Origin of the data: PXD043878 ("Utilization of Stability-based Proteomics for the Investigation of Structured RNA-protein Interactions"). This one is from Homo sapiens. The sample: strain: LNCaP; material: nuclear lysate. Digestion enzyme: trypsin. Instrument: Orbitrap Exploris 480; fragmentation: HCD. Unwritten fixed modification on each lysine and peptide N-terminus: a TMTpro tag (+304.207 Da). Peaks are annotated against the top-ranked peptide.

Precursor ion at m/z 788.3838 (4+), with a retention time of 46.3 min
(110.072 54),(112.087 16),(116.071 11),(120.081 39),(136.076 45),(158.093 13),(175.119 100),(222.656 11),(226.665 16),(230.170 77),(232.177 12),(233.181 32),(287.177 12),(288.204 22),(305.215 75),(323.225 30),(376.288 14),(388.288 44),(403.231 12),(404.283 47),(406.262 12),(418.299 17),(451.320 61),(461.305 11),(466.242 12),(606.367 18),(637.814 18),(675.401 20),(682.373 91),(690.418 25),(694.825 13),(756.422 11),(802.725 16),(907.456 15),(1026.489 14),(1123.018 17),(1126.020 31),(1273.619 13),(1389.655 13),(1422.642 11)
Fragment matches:
112.087 → immonium R-17
136.076 → immonium Y
158.093 → y1-17
175.119 → y1
222.656 → y3(2+)
287.177 → y4(2+)
288.204 → y2
305.215 → intact tag
376.288 → a1
404.283 → b1
606.367 → b5(2+)
682.373 → b3
907.456 → b10(2+)
1273.619 → y10-64
Hits:
* VYDPKNEEDDM(ox)VEMEEERLR (confidence 0.45)
* VYDPKNEEDDMVEM(ox)EEERLR (confidence 0.45)
The fragments leave the site open.
Protein's organism: Homo sapiens
Measured neutral mass: 3149.506 Da